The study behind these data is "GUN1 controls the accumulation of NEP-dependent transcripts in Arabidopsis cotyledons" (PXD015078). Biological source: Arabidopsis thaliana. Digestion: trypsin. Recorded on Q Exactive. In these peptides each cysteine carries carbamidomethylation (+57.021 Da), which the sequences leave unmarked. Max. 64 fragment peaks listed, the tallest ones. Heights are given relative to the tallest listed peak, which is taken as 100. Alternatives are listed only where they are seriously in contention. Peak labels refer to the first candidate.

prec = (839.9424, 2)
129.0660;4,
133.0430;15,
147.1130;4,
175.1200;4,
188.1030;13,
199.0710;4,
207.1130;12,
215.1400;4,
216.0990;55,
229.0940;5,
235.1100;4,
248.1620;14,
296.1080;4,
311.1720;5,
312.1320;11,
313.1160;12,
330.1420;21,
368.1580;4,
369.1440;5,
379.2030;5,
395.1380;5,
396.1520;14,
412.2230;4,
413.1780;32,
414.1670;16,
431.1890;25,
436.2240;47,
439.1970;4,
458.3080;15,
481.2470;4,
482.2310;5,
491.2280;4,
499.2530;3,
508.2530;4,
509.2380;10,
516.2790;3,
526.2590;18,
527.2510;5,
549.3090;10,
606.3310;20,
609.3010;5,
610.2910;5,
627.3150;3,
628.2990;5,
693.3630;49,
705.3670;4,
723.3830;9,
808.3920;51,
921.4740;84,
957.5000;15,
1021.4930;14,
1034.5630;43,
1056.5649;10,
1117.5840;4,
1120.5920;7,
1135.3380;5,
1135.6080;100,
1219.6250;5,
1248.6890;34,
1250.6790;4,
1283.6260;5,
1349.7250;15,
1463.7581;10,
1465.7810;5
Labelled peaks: y1 at 147.1130, a2 at 188.1030, b2-NH3 at 199.0710, int TL at 215.1400, b2 at 216.0990, int NN at 229.0940, y2 at 248.1620, b3-H2O at 312.1320, b3-NH3 at 313.1160, b3 at 330.1420, y3 at 379.2030, b4-H2O at 413.1780, b4-NH3 at 414.1670, b4 at 431.1890, y4 at 436.2240, b5-H2O at 526.2590, b5-NH3 at 527.2510, y5 at 549.3090, y6 at 606.3310, b6-H2O at 627.3150, b6-NH3 at 628.2990, y7 at 693.3630, y14-H2O^2 at 723.3830, y8 at 808.3920, y9 at 921.4740, y10 at 1034.5630, y11 at 1135.6080, y12 at 1248.6890
Ranking:
#1 TNNTLTIIDSGIGMTK: firm
Modified residues: none
Calculated monoisotopic mass: 1677.8607 Da
Mass error: +5.7 ppm
Matched intensity: 74%
Bond coverage: 14 of 15
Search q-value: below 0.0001